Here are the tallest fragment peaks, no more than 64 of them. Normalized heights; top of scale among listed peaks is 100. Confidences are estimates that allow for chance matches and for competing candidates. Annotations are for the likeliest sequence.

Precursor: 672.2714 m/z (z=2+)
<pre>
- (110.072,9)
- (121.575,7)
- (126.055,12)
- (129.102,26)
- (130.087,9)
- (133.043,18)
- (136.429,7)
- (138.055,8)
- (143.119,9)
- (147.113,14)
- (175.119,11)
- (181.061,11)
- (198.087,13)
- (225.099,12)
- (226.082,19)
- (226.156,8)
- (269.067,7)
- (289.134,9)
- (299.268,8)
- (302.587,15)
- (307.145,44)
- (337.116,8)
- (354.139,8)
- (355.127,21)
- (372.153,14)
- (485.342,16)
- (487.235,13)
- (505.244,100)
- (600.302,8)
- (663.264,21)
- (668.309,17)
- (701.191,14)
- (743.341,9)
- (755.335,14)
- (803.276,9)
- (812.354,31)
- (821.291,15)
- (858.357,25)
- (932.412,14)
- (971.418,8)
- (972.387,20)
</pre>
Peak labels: 147.113 y_1 | 307.145 y_2 | 505.244 y_4 | 668.309 y_5 | 755.335 y_6 | 812.354 y_7 | 972.387 y_8 | 372.153 b_3 | 129.102 y_1-H2O | 130.087 y_1-NH3 | 289.134 y_2-H2O | 487.235 y_4-H2O | 225.099 b_2-H2O | 226.082 b_2-NH3 | 354.139 b_3-H2O | 355.127 b_3-NH3 | 821.291 b_7-H2O | 663.264 precursor-H2O++ | 133.043 imm C(cam)
Top hit: QNEC[+57.0215]GSYPTC[+57.0215]K 99%
Modifications: carbamidomethylation on C4 and carbamidomethylation on C10; Chemical formula: C53H82N16O21S2; Theoretical neutral mass: 1342.5282 Da; Error: +0.0 ppm; Matched intensity: 64%; Backbone bonds with an ion: 7 of 10; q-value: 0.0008; Protein's organism: Tenebrio molitor; Measured neutral mass: 1342.528 Da; Order taken from the database: Q1-E3, P8-T9

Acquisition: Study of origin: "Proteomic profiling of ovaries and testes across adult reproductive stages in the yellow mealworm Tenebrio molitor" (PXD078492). The sample was obtained from Tenebrio molitor. The digest was prepared with trypsin. For these measurements the instrument was Q Exactive HF and fragmentation was done by HCD.